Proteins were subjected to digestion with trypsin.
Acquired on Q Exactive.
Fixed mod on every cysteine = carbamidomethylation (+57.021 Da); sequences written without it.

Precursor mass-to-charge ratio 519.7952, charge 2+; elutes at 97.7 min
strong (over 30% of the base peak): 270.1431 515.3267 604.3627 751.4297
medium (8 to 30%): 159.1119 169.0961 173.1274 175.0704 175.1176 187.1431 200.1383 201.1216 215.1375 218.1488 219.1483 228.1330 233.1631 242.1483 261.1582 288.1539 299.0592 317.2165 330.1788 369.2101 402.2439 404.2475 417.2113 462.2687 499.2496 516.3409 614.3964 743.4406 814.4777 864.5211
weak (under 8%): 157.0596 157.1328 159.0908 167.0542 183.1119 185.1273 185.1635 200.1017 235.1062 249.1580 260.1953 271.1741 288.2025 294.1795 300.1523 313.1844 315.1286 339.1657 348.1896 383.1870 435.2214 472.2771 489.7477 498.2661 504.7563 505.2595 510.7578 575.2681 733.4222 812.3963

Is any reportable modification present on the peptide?
No, there is none to report.

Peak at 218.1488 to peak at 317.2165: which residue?
The match is valine (V): gap 99.0677, residue mass 99.0684.

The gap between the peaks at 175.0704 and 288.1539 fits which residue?
Gap 113.0835: leucine or isoleucine (L/I), residue mass 113.0841.

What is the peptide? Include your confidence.
SSIFSLSVAK (99%)

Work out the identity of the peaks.
y2 218.1488; y3 317.2165; y4 404.2475; y6 604.3627; y7 751.4297; y8 864.5211; b2 175.0704; b3 288.1539; b4 435.2214; y2-H2O 200.1383; y2-NH3 201.1216; y7-H2O 733.4222; b2-H2O 157.0596; b3-H2O 270.1431; b4-H2O 417.2113; int(IF-CO) 233.1631; int(FS) 235.1062; int(IF) 261.1582; int(SIF-H2O) 330.1788; int(SIF) 348.1896

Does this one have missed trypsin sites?
There are none.

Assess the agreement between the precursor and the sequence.
Referenced to the computed m/z of 519.7951, the error is +0.1 ppm.